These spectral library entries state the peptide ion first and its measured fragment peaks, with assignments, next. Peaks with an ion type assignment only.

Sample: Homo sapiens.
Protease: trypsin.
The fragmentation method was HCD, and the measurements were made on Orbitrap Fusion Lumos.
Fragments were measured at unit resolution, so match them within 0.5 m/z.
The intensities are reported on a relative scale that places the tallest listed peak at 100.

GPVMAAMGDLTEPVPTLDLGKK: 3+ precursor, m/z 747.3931
226.16 10 a3
254.12 26 b3
332.23 7 y3
436.35 41 y8^2+
445.24 11 y4
456.28 9 b5
527.21 13 b6
534.40 8 y10^2+
560.31 9 y5
673.43 9 y6
774.44 9 y7
792.20 8 y15^2+
812.40 7 b9-18
830.35 12 b9
857.64 9 y16^2+
871.51 100 y8
872.51 39 y8 isotope
893.10 14 y17^2+
928.65 11 y18^2+
943.41 9 b10
970.48 7 y9
994.28 21 y19^2+
1026.48 11 b11-18
1067.63 71 y10
1068.69 37 y10 isotope
1173.57 12 b12
1196.67 16 y11
1297.66 18 y12
ID confidence: 99%